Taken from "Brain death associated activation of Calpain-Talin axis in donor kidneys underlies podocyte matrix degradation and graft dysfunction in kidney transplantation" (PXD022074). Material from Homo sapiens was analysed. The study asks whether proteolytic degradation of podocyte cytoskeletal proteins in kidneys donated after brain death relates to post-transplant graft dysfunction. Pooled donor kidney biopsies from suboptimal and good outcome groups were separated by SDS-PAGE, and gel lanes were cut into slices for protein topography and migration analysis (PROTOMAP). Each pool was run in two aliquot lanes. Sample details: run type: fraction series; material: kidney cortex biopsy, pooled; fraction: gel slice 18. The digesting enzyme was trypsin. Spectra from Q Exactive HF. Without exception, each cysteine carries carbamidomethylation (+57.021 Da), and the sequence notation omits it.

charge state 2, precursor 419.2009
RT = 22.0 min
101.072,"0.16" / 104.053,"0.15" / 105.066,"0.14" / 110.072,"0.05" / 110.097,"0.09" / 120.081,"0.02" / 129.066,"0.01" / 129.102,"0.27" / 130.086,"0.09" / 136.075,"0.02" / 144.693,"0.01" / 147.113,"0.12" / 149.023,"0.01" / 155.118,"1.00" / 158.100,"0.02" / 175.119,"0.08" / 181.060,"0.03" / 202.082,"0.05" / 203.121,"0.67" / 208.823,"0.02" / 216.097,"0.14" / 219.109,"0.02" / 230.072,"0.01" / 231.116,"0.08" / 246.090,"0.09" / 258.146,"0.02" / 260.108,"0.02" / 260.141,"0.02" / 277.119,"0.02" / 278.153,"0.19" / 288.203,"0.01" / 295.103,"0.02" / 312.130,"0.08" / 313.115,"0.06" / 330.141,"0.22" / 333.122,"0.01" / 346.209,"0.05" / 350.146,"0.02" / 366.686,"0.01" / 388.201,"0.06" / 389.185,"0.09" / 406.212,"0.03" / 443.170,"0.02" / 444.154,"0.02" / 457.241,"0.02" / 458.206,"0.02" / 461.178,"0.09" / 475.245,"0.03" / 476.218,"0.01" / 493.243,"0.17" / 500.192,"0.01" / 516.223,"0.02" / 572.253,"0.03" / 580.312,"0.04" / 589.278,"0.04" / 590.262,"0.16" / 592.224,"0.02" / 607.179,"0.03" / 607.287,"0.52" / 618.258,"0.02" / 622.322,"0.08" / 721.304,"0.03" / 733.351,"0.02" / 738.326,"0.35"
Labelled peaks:
- y1 +K, 147.113
- y2 +M, 278.153
- y3 +Q, 406.212
- y4 +S, 493.243
- y5 +N, 607.287
- y6 +M, 738.326
- b2 +VM, 231.116
- y1-H2O, 129.102
- y1-NH3, 130.086
- y2-H2O, 260.141
- y3-H2O, 388.201
- y3-NH3, 389.185
- y4-NH3, 476.218
- y5-H2O, 589.278
- y5-NH3, 590.262
- y6-NH3, 721.304
- a2, 203.121
- internal NS, 202.082
- internal SQ, 216.097
- internal MN, 246.090
- internal QM, 260.108
- internal NSQ-H2O, 312.130
- internal NSQ, 330.141
- internal MNS, 333.122
- internal MNSQ, 461.178
- Q immonium, 101.072
- M immonium, 104.053
Likeliest peptide: VMNSQMK (firm)
Chemical formula: C33H60N10O11S2 | Calculated mass: 836.3884 Da | Matched intensity: 65% | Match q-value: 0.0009 | Species: Homo sapiens | Neutral mass: 836.387 Da